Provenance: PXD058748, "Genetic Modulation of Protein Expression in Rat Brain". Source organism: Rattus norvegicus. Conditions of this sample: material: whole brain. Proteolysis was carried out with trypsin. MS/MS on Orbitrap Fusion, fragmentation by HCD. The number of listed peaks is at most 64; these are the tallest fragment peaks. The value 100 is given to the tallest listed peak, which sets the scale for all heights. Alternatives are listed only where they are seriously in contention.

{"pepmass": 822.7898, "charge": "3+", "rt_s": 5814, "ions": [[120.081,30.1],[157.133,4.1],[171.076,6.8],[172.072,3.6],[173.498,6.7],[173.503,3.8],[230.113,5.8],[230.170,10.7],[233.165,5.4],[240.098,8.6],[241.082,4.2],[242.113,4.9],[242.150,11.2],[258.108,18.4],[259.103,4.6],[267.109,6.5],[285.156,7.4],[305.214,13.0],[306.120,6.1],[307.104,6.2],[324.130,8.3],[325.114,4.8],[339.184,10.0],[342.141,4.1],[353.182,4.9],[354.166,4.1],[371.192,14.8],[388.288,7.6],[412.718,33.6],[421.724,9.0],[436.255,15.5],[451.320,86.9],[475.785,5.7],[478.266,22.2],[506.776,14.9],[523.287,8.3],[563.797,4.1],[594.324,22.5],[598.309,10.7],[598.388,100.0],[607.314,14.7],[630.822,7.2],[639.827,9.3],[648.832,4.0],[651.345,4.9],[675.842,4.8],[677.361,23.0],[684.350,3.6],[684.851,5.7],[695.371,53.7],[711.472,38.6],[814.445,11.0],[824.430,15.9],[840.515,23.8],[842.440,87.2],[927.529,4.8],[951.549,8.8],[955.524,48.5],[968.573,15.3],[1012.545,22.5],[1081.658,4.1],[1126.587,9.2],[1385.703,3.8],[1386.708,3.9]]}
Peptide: [+304.2071]-MSATFIGNSTAIQELFK[+304.2071]
Certainty: 95%
Modified residues: a TMTpro tag on the N-terminus and a TMTpro tag on K17
Error: -0.4 ppm
Share of listed intensity explained: 74%
Precursor neutral mass: 2465.348 Da
What each peak is: 120.081 [imm F] | 172.072 [internal GN] | 230.113 [internal QE-CO] | 240.098 [internal QE-H2O] | 242.150 [internal IQ] | 258.108 [internal QE] | 259.103 [internal GNS] | 285.156 [internal IGN] | 305.214 [intact tag] | 353.182 [internal IQE-H2O] | 371.192 [internal IQE] | 436.255 [b1] | 451.320 [y1] | 475.785 [y5-H2O++] | 523.287 [b2] | 594.324 [b3] | 598.388 [y2] | 677.361 [b4-H2O] | 695.371 [b4] | 711.472 [y3] | 814.445 [a5] | 824.430 [b5-H2O] | 840.515 [y4] | 842.440 [b5] | 927.529 [a6] | 951.549 [y5-NH3] | 955.524 [b6] | 968.573 [y5] | 1012.545 [b7] | 1081.658 [y6] | 1126.587 [b8] | 1385.703 [b11] | 1386.708 [b11 M+1]